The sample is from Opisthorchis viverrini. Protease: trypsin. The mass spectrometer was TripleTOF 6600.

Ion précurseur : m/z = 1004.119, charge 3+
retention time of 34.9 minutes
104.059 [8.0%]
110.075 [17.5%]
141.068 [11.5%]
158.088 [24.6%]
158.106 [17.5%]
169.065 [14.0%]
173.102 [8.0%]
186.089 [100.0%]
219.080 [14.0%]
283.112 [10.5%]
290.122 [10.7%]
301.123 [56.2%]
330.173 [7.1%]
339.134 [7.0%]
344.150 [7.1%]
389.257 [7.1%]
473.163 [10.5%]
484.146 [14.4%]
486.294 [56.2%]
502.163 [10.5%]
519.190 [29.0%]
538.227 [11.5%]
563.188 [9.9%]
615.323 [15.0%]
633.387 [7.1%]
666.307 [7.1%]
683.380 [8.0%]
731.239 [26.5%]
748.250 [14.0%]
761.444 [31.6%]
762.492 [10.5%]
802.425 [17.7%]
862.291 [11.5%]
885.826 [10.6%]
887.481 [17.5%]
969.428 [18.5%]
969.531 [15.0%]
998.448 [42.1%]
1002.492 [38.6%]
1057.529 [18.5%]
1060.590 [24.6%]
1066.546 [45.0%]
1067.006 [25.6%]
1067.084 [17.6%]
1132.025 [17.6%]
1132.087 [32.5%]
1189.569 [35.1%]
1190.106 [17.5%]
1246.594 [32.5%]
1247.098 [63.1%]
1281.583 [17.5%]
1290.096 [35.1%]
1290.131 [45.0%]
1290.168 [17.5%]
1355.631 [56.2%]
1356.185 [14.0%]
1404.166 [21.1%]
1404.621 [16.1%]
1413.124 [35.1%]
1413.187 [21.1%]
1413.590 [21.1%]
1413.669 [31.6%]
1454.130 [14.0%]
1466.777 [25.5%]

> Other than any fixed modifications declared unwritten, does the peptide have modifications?
None to report.

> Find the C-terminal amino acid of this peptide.
Lysine [K].

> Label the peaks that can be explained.
186.089 b2, 219.080 int(MS), 486.294 y4, 502.163 b5-NH3, 519.190 b5, 683.380 y12 2+, 731.239 b7-NH3, 748.250 b7, 761.444 y6, 802.425 y14 2+, 885.826 b17-NH3 2+, 887.481 y16 2+, 998.448 precursor-NH3 3+, 1002.492 y18 2+, 1057.529 y19-H2O 2+, 1060.590 y9, 1066.546 y19 2+, 1189.569 y21 2+, 1246.594 y22 2+, 1247.098 y22 2+ isotope, 1281.583 y23-NH3 2+, 1290.096 y23 2+, 1355.631 y24 2+, 1404.621 y25-NH3 2+, 1413.124 y25 2+, 1466.777 y13

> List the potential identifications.
1) NADMSNDMQDDAVHTAAYALDKFPLEK (0.99)

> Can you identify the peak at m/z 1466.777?
Peak at m/z 1466.777, assigned y13: the last 13 residues (TAAYALDKFPLEK), charge 1+.

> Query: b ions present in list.
b2, b5 and b7.

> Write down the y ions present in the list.
y4, y6, y9, y12, y13, y14, y16, y18, y19, y21, y22, y23, y24 and y25.